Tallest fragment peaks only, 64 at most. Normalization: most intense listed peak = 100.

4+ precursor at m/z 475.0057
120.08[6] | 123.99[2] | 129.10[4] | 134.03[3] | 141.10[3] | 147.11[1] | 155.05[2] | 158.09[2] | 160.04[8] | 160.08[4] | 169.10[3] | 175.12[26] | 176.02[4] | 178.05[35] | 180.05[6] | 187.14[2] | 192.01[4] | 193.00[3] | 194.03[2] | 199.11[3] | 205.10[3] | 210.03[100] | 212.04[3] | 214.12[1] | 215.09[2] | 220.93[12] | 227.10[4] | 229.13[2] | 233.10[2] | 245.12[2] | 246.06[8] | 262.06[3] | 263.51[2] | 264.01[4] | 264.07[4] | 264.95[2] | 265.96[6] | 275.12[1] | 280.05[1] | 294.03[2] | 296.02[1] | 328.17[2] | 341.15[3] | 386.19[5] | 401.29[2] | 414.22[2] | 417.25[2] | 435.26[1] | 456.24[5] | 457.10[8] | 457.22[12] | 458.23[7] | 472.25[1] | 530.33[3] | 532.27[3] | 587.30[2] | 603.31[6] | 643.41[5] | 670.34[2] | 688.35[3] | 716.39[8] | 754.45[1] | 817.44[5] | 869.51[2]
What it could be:
- HHLGAATPENPEIELLR (confidence 90%)
Elemental formula: C83H133N25O26
Explained intensity: 13%
Cleavages seen: 8 of 16
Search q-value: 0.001
From protein: c-Myc-binding protein (MYCBP, Q99417)
Observed mass: 1895.994 Da
Order not fixed by the main ion series: L3-A6, P8-N10, P11-E12
Identified fragments:
120.08[6] = ? | 123.99[2] = ? | 129.10[4] = ? | 134.03[3] = ? | 141.10[3] = ? | 147.11[1] = ? | 155.05[2] = ? | 158.09[2] = y(1)-NH3 | 160.04[8] = ? | 160.08[4] = ? | 169.10[3] = ? | 175.12[26] = y(1) | 176.02[4] = ? | 178.05[35] = ? | 180.05[6] = ? | 187.14[2] = ? | 192.01[4] = ? | 193.00[3] = ? | 194.03[2] = ? | 199.11[3] = ? | 205.10[3] = ? | 210.03[100] = ? | 212.04[3] = ? | 214.12[1] = ? | 215.09[2] = ? | 220.93[12] = ? | 227.10[4] = ? | 229.13[2] = ? | 233.10[2] = ? | 245.12[2] = ? | 246.06[8] = ? | 262.06[3] = ? | 263.51[2] = ? | 264.01[4] = ? | 264.07[4] = ? | 264.95[2] = ? | 265.96[6] = ? | 275.12[1] = b(2) | 280.05[1] = ? | 294.03[2] = ? | 296.02[1] = ? | 328.17[2] = ? | 341.15[3] = ? | 386.19[5] = ? | 401.29[2] = y(3) | 414.22[2] = ? | 417.25[2] = ? | 435.26[1] = y(7)^2+ | 456.24[5] = ? | 457.10[8] = ? | 457.22[12] = ? | 458.23[7] = ? | 472.25[1] = ? | 530.33[3] = y(4) | 532.27[3] = ? | 587.30[2] = b(6) | 603.31[6] = ? | 643.41[5] = y(5) | 670.34[2] = b(7)-H2O | 688.35[3] = b(7) | 716.39[8] = ? | 754.45[1] = y(6)-H2O | 817.44[5] = ? | 869.51[2] = y(7)

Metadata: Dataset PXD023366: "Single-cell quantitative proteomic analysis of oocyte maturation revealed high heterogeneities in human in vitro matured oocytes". Taxon: Homo sapiens. Sample details: material: oocyte (single cell); time: germinal vesicle stage; treatment: none (immature). Proteolysis was carried out with trypsin. MS instrument: Q Exactive HF | fragmentation: HCD.